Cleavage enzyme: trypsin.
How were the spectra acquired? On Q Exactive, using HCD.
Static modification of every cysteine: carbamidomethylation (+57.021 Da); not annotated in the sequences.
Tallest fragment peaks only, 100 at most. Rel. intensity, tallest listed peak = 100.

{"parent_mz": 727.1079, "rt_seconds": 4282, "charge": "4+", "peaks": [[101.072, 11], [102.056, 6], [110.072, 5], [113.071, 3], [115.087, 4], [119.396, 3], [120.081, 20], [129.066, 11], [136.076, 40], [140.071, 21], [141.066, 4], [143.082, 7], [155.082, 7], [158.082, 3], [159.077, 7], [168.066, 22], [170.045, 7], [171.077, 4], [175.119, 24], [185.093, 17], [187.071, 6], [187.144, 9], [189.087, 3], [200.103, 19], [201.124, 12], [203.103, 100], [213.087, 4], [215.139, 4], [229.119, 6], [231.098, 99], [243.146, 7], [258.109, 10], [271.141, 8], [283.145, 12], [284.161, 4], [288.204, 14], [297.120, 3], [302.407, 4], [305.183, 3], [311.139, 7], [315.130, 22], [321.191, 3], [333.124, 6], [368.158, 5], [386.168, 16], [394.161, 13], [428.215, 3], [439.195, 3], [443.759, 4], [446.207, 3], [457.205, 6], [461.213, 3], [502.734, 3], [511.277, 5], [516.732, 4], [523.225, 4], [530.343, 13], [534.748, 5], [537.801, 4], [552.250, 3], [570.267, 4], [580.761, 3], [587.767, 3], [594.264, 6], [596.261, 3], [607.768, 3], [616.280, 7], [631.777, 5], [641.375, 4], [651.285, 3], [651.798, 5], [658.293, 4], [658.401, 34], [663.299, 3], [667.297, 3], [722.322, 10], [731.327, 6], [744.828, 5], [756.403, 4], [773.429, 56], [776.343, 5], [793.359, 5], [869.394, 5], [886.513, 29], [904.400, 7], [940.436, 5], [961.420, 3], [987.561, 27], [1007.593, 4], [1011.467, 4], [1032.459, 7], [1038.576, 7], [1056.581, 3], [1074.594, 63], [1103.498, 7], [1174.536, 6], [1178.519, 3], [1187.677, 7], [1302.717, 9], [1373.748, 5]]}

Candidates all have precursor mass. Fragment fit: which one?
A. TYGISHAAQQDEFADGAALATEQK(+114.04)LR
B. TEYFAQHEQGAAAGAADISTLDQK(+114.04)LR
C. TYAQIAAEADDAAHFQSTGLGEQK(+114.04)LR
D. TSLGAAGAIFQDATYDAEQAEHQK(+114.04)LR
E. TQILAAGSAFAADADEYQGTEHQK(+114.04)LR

TEYFAQHEQGAAAGAADISTLDQK(+114.04)LR (B). How many b and y ions does each candidate match? 5 for A, 20 for B, 4 for C, 5 for D and 4 for E.

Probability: 0.99
Ion assignments: 101.072 is immonium Q | 102.056 is immonium E | 110.072 is immonium H | 115.087 is internal AA-CO | 120.081 is immonium F | 129.066 is internal GA | 136.076 is immonium Y | 143.082 is internal AA | 159.077 is internal AD-CO | 171.077 is internal ST-H2O | 175.119 is y1 | 187.071 is internal AD | 187.144 is internal TL-CO | 189.087 is internal ST | 200.103 is internal AQ | 201.124 is internal IS | 203.103 is a2 | 213.087 is b2-H2O | 215.139 is internal TL | 229.119 is internal DI | 231.098 is b2 | 258.109 is internal EQ | 271.141 is internal GAAA | 283.145 is internal YF-CO | 288.204 is y2 | 297.120 is internal EQG-H2O | 311.139 is internal YF | 315.130 is internal EQG | 321.191 is y4-NH3++ | 386.168 is internal EQGA | 394.161 is b3 | 439.195 is b7++ | 443.759 is y6++ | 523.225 is b4-H2O | 530.343 is y3 | 537.801 is y8++ | 596.261 is b10++ | 631.777 is b11++ | 641.375 is y4-NH3 | 658.293 is b12-H2O++ | 658.401 is y4 | 667.297 is b12++ | 722.322 is b6-H2O | 731.327 is b14++ | 756.403 is y5-NH3 | 773.429 is y5 | 793.359 is b16-H2O++ | 886.513 is y6 | 987.561 is y7 | 1056.581 is y8-H2O | 1074.594 is y8 | 1187.677 is y9 | 1302.717 is y10 | 1373.748 is y11